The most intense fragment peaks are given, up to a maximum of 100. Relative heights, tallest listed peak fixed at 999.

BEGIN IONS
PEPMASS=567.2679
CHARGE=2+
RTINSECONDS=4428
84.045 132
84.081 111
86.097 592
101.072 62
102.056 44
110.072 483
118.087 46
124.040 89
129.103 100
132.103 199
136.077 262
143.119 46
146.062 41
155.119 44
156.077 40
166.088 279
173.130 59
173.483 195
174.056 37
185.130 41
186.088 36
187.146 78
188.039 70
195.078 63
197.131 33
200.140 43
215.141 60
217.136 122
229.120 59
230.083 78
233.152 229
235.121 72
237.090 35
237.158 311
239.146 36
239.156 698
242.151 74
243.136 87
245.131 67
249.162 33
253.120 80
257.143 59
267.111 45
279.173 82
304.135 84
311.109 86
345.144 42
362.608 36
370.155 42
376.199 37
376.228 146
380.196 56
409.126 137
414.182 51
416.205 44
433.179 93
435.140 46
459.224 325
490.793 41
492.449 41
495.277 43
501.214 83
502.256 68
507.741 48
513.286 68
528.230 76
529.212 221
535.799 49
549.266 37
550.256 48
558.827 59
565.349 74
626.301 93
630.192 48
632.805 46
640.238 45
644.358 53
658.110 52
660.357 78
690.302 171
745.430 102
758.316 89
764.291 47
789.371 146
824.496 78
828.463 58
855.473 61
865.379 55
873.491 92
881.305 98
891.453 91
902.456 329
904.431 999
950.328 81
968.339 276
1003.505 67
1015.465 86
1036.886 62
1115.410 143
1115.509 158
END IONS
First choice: TQDEFHPFI
Estimated probability: 99%
Modified residues: none | Molecular formula: C53H72N12O16 | Intensity explained: 31% | Bonds covered: 7 of 8 | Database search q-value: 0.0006 | Order not fixed by the main ion series: T1-Q2
Peak labels:
* 132.10 = y1
* 279.17 = y2
* 376.23 = y3
* 513.29 = y4
* 257.14 = y4^2
* 660.36 = y5
* 904.43 = y7
* 345.14 = b3
* 758.32 = b6
* 495.28 = y4-18
* 1015.47 = y8-17
* 507.74 = y8-18^2
* 414.18 = internal EFH
* 529.21 = internal DEFH
* 84.05 = immonium E-18
* 86.10 = immonium L/I
* 101.07 = immonium Q
* 102.06 = immonium E
* 110.07 = immonium H
Likely co-fragmented peptide: YM[+15.9949]LEHVITL/2 at m/z 567.80, with y2 233.15, b2 311.11, b5 690.30, b6 789.37, y7 824.50, b7 902.46, b8 1003.51

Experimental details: Sample from Homo sapiens. Sample conditions: run type: fraction series; strain: SK-N-MC expressing HLA-A*02:01; material: cells; health: Ewing sarcoma; treatment: untreated; extract: HLA class I peptides (bb7.2 immunoprecipitation); fraction: 7. Enzyme: none (no digestion step). The instrument used was Orbitrap Fusion.